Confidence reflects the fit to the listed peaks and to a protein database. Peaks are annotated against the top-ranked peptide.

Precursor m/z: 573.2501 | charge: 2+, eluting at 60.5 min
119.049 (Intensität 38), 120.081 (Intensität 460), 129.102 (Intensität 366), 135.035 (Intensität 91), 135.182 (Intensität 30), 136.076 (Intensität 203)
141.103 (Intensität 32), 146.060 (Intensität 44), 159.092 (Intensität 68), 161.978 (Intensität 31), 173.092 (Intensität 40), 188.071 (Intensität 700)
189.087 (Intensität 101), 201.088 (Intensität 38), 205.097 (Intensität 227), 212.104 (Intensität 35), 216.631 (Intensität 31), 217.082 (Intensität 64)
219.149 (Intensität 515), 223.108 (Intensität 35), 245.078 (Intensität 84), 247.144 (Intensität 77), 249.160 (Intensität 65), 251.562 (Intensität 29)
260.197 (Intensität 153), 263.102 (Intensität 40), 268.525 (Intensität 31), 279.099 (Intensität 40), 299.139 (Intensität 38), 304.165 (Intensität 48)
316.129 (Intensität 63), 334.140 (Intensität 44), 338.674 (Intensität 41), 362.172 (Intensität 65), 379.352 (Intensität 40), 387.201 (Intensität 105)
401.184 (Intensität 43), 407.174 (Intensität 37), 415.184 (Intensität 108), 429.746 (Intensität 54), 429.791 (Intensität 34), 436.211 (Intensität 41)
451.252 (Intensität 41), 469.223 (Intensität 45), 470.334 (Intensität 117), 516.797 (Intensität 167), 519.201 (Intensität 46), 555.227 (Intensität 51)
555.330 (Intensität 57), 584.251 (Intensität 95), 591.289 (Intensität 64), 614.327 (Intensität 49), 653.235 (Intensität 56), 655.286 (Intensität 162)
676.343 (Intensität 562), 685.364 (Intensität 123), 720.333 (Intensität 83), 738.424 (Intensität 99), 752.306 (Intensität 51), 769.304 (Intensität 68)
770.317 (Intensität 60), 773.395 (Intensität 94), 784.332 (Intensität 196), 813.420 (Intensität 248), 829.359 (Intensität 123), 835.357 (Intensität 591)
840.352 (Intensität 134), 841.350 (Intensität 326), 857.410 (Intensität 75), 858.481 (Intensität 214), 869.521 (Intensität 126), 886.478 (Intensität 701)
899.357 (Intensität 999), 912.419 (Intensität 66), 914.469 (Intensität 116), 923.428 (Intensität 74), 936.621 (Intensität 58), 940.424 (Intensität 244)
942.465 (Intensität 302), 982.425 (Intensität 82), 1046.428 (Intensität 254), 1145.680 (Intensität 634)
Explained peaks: 469.22 is y3 | 584.25 is y4 | 655.29 is y5 | 784.33 is y6 | 899.36 is y7 | 1046.43 is y8 | 247.14 is b2 | 362.17 is b3 | 591.29 is y5-64 | 720.33 is y6-64 | 835.36 is y7-64 | 982.43 is y8-64 | 219.15 is a2 | 120.08 is immonium F
Proposed sequence: VFDEADRM[+15.9949]F (0.99)
Molecular formula: C50H72N12O17S; Calculated monoisotopic mass: 1144.4859 Da; Precursor mass error: -0.2 ppm; Matched intensity: 31%; Bond coverage: 6 of 8; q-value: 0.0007; Species: Homo sapiens; Measured neutral mass: 1144.486 Da
Probable co-eluting peptide: SEGRALAQEW (2+), giving 205.10 is y1 | 217.08 is b2 | 334.14 is y2 | 614.33 is b6 | 685.36 is b7 | 813.42 is b8 | 942.47 is b9

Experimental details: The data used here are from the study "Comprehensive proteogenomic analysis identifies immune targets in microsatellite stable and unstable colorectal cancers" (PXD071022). The sample was taken from Homo sapiens. The sample: material: primary tumor tissue (sigmoid colon); clinical group: colon adenocarcinoma; extract: HLA class I peptides (W6/32 immunoprecipitation). Prep note: protease digestion skipped. Instrument for these spectra: Orbitrap Ascend.